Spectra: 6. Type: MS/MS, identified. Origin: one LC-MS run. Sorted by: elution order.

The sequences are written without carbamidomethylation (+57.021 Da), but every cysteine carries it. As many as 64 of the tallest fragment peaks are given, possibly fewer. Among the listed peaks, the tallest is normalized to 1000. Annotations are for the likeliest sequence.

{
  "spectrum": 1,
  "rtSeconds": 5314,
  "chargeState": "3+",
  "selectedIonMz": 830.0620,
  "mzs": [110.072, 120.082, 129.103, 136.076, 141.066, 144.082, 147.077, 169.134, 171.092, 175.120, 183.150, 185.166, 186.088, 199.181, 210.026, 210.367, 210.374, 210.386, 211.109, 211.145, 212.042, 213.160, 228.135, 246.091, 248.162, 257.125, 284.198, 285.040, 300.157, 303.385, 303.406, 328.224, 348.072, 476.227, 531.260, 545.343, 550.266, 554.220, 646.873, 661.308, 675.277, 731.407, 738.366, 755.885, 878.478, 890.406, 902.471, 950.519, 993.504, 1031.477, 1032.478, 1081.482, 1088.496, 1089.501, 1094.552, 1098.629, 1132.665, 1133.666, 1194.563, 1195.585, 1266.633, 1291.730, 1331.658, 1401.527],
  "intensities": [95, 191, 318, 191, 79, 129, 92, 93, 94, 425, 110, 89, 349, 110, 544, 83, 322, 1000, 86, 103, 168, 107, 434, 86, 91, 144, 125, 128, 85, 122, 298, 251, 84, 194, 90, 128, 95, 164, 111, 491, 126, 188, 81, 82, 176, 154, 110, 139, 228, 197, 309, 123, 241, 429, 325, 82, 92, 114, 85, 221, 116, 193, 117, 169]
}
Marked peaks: 120.082 = immonium F | 175.120 = y1 | 545.343 = y5 | 675.277 = b5 | 731.407 = y7 | 878.478 = y8 | 890.406 = b7 | 993.504 = y9 | 1094.552 = y10 | 1266.633 = y12
Top hit: EMREESKETTATTDFGEGSLLR picked at isotope +1 (0.90)
Modifications: none | Formula: C102H167N29O41S | Bonds covered: 9 of 21 | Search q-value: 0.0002 | Order taken from the database: E1-E5, S6-K7, E8-T10, A11-T12, G16-E17, G18-L21

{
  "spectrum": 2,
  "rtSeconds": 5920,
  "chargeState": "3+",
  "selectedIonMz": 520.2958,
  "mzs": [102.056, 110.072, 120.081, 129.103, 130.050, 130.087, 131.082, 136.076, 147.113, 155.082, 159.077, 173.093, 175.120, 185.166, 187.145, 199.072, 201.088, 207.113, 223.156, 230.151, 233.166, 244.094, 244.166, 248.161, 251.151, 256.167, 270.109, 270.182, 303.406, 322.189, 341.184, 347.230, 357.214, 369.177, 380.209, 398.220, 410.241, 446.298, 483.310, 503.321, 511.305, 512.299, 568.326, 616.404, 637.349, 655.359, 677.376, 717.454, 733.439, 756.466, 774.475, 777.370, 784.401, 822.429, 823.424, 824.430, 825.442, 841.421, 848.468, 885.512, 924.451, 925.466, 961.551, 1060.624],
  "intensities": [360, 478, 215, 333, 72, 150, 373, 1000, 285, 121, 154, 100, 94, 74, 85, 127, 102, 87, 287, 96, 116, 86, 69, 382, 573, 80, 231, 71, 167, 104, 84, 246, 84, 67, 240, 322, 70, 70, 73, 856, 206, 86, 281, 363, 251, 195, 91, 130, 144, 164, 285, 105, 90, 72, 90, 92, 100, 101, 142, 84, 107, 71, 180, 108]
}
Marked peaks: 102.056 = immonium E | 110.072 = immonium H | 120.081 = immonium F | 129.103 = y1-H2O | 130.087 = y1-NH3 | 131.082 = int. GT-CO | 147.113 = y1 | 159.077 = int. GT | 223.156 = a2 | 230.151 = y2-H2O | 248.161 = y2 | 251.151 = b2 | 256.167 = int. GVV | 270.182 = int. LGV | 347.230 = y3 | 357.214 = int. GVVT | 380.209 = b3-H2O | 398.220 = b3 | 446.298 = y4 | 483.310 = a4 | 503.321 = y5 | 511.305 = b4 | 568.326 = b5 | 616.404 = y6 | 637.349 = b6-H2O | 655.359 = b6 | 717.454 = y7 | 756.466 = y8-H2O | 774.475 = y8 | 784.401 = b7 | 841.421 = b8 | 885.512 = y9-H2O
Top hit: HLFIGSEGTLGVVTK picked at isotope +1 (0.99)
Modifications: none | Formula: C71H116N18O21 | Bonds covered: 13 of 14 | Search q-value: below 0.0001 | Order taken from the database: H1-L2

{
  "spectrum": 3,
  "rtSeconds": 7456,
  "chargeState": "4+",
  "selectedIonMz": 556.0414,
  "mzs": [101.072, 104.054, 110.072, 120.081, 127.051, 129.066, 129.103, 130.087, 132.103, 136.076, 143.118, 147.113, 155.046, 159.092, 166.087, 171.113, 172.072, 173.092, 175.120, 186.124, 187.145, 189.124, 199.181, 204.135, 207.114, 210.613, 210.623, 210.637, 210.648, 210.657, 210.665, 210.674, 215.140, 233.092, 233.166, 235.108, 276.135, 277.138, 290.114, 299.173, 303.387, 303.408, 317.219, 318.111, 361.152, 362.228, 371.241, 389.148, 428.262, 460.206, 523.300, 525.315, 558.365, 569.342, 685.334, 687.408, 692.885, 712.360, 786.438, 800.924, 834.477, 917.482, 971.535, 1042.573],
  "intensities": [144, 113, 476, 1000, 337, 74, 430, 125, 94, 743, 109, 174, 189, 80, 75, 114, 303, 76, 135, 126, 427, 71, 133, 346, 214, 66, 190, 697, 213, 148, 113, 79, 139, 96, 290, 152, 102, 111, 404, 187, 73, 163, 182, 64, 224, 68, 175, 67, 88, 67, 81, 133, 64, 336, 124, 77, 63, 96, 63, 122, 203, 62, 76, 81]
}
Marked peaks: 101.072 = immonium Q | 110.072 = immonium H | 120.081 = immonium F | 129.103 = y1-H2O | 130.087 = y1-NH3 | 136.076 = immonium Y | 147.113 = y1 | 155.046 = b2-NH3 | 172.072 = b2 | 186.124 = y2-H2O | 204.135 = y2 | 317.219 = y3 | 318.111 = b3-NH3 | 389.148 = b4-NH3 | 460.206 = int. TDKD | 558.365 = y5 | 687.408 = y6 | 692.885 = y12^2 | 800.924 = y14^2 | 834.477 = y7 | 971.535 = y8 | 1042.573 = y9
Top hit: GNYATLTDKDVAHFEQLLGK picked at isotope +1 (0.99)
Modifications: none | Formula: C99H154N26O32 | Bonds covered: 11 of 19 | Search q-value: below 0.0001 | Order taken from the database: G1-N2, Y3-L6, T7-D8, K9-V11, Q16-L17

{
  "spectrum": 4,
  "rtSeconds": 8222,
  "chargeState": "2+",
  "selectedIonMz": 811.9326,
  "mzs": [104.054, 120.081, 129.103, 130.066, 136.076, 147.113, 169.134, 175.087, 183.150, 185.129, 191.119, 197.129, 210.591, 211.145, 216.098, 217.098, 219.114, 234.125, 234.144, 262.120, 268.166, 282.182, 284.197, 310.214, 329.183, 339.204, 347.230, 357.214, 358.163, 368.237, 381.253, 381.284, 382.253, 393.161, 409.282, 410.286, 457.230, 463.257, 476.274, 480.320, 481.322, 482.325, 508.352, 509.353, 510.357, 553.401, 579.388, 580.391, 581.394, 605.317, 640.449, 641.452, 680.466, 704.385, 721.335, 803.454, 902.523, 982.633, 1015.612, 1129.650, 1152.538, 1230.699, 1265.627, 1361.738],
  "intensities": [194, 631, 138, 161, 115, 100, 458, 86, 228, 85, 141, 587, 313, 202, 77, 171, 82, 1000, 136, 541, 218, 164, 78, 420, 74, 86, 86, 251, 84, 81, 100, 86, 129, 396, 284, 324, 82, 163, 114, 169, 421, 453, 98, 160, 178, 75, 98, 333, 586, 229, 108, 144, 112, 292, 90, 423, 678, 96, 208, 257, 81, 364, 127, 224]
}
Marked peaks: 104.054 = immonium M | 120.081 = immonium F | 129.103 = y1-H2O | 147.113 = y1 | 216.098 = int. TN | 234.125 = a2 | 234.144 = y2 | 262.120 = b2 | 329.183 = int. TNI | 347.230 = y3 | 358.163 = int. VEE | 393.161 = b3 | 457.230 = int. VVEE | 476.274 = y4 | 605.317 = y5 | 704.385 = y6 | 721.335 = b6 | 803.454 = y7 | 902.523 = y8 | 1015.612 = y9 | 1129.650 = y10 | 1230.699 = y11 | 1361.738 = y12
Top hit: NFMTNIVVVEELSK (0.99)
Modifications: none | Formula: C72H119N17O23S | Mass error: +7.5 ppm | Bonds covered: 12 of 13 | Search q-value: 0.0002 | Order taken from the database: N1-F2

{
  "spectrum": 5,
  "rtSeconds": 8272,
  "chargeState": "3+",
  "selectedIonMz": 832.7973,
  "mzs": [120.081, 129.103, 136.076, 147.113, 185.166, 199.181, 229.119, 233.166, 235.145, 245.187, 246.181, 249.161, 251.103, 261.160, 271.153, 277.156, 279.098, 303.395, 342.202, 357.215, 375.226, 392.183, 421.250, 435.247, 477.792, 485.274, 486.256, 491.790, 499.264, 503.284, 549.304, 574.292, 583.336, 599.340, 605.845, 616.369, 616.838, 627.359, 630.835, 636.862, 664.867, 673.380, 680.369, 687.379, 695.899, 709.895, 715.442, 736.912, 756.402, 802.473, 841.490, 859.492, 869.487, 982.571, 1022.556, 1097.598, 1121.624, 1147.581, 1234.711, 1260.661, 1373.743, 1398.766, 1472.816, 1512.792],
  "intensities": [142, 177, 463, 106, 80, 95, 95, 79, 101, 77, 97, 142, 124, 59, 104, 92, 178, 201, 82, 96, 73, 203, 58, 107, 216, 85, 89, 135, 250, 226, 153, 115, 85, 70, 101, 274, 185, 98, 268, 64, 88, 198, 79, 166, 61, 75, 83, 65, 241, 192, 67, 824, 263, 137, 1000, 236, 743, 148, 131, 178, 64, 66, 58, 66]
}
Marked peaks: 129.103 = y1-H2O | 136.076 = immonium Y | 147.113 = y1 | 229.119 = int. LD | 246.181 = y2 | 249.161 = int. YI-CO | 251.103 = int. DY-CO | 271.153 = b2 | 277.156 = int. YI | 279.098 = int. DY | 342.202 = int. LID | 357.215 = y3-H2O | 375.226 = y3 | 392.183 = int. IDY | 435.247 = b7^2 | 485.274 = y4-H2O | 486.256 = y4-NH3 | 491.790 = b8^2 | 499.264 = b4 | 503.284 = y4 | 549.304 = b9^2 | 599.340 = y5-NH3 | 616.369 = y5 | 627.359 = b5 | 630.835 = b10^2 | 687.379 = b11^2 | 715.442 = y6 | 736.912 = b12^2 | 756.402 = b6 | 802.473 = y7 | 841.490 = a7 | 859.492 = y8 | 869.487 = b7 | 982.571 = b8 | 1022.556 = y9 | 1097.598 = b9 | 1121.624 = y10 | 1234.711 = y11 | 1260.661 = b10 | 1373.743 = b11 | 1472.816 = b12 | 1512.792 = y13
Top hit: NRLDKELIDYIVYGSVIQEVK picked at isotope +2 (0.99)
Modifications: none | Formula: C113H184N28O35 | Bonds covered: 18 of 20 | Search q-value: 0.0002 | Order taken from the database: N1-R2, L3-D4

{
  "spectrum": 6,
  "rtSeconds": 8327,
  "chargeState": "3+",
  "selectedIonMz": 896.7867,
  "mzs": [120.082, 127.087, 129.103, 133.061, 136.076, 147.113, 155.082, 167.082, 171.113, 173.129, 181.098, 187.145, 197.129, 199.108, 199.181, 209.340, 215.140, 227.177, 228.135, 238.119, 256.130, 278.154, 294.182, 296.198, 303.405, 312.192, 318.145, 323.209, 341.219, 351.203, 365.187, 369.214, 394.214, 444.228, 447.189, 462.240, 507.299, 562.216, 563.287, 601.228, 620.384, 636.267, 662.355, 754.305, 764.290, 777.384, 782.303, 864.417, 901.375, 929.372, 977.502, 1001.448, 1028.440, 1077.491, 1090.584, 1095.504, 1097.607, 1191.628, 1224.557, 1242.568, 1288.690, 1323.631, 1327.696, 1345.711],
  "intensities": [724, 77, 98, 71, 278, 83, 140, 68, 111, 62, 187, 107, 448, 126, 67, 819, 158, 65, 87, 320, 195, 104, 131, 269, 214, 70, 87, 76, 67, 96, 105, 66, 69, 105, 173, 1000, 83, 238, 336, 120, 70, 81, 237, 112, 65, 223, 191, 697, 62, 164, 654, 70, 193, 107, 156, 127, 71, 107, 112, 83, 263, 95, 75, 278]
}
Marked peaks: 120.082 = immonium F | 127.087 = int. PG-CO | 129.103 = y1-H2O | 136.076 = immonium Y | 147.113 = y1 | 155.082 = int. PG | 171.113 = int. PT-CO | 181.098 = int. PT-H2O | 187.145 = a2 | 197.129 = b2-H2O | 199.108 = int. PT | 199.181 = int. IL-CO | 215.140 = b2 | 227.177 = int. IL | 238.119 = int. GPT-H2O | 256.130 = int. GPT | 278.154 = y2 | 294.182 = int. PTI-H2O | 296.198 = b3-H2O | 312.192 = int. PTI | 318.145 = int. PGY | 365.187 = y3 | 369.214 = int. GPTI | 444.228 = y4-H2O | 447.189 = int. PGYE | 462.240 = y4 | 562.216 = int. PGYED | 563.287 = y5 | 662.355 = y6 | 777.384 = y7 | 864.417 = y8 | 977.502 = y9 | 1077.491 = b10-H2O | 1090.584 = y10 | 1095.504 = b10 | 1191.628 = y11 | 1224.557 = b11-H2O | 1242.568 = b11 | 1288.690 = y12 | 1323.631 = b12-H2O | 1327.696 = y13-H2O | 1345.711 = y13
Top hit: ITVPGYEDGYFVGPTILSDVTPSMK picked at isotope +2 (0.99)
Modifications: none | Formula: C123H188N26O39S | Bonds covered: 16 of 24 | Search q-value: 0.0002 | Order taken from the database: I1-T2, V3-Y10

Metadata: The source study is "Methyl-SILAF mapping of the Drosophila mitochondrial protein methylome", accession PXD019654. Source organism: Drosophila melanogaster. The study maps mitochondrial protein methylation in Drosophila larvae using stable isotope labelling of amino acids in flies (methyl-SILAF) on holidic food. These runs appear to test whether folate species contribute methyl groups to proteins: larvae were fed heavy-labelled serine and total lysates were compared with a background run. The enzyme used for digestion was trypsin. Fragmented by HCD.